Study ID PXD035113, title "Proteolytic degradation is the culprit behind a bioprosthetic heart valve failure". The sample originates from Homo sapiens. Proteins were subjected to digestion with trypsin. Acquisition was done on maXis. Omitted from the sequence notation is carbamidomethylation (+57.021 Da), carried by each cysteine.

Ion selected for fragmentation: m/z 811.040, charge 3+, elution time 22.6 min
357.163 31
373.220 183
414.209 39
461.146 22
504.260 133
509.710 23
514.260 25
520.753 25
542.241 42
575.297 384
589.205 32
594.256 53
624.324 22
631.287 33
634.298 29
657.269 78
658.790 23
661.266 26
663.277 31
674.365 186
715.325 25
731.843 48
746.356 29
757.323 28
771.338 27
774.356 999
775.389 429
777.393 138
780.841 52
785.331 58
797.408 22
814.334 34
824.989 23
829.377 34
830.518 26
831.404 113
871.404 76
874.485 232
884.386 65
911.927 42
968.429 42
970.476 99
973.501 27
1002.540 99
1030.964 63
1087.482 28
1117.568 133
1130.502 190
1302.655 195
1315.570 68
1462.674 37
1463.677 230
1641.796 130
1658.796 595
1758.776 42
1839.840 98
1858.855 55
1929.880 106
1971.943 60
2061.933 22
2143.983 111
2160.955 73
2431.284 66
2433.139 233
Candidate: RQECSIP(+15.99)VCGQDQ(-17.03)VTVAMTPR, probability 0.30; RQECSIPVCGQDQ(-17.03)VTVAM(+15.99)TPR, probability 0.10
Neutral mass: 2430.098 Da
Interpreted peaks (first sequence):
357.163 31 ?
373.220 183 y3
414.209 39 b3
461.146 22 int(CGQD)
504.260 133 y4
509.710 23 ?
514.260 25 ?
520.753 25 ?
542.241 42 ?
575.297 384 y5
589.205 32 ?
594.256 53 ?
624.324 22 ?
631.287 33 ?
634.298 29 ?
657.269 78 ?
658.790 23 ?
661.266 26 b5
663.277 31 ?
674.365 186 y6
715.325 25 ?
731.843 48 ?
746.356 29 a6
757.323 28 b6-NH3
771.338 27 ?
774.356 999 b6
775.389 429 ?
777.393 138 ?
780.841 52 ?
785.331 58 ?
797.408 22 ?
814.334 34 ?
824.989 23 ?
829.377 34 ?
830.518 26 ?
831.404 113 ?
871.404 76 ?
874.485 232 y8
884.386 65 ?
911.927 42 ?
968.429 42 ?
970.476 99 ?
973.501 27 ?
1002.540 99 ?
1030.964 63 ?
1087.482 28 ?
1117.568 133 ?
1130.502 190 ?
1302.655 195 ?
1315.570 68 ?
1462.674 37 ?
1463.677 230 ?
1641.796 130 ?
1658.796 595 ?
1758.776 42 ?
1839.840 98 ?
1858.855 55 ?
1929.880 106 ?
1971.943 60 ?
2061.933 22 ?
2143.983 111 ?
2160.955 73 ?
2431.284 66 ?
2433.139 233 ?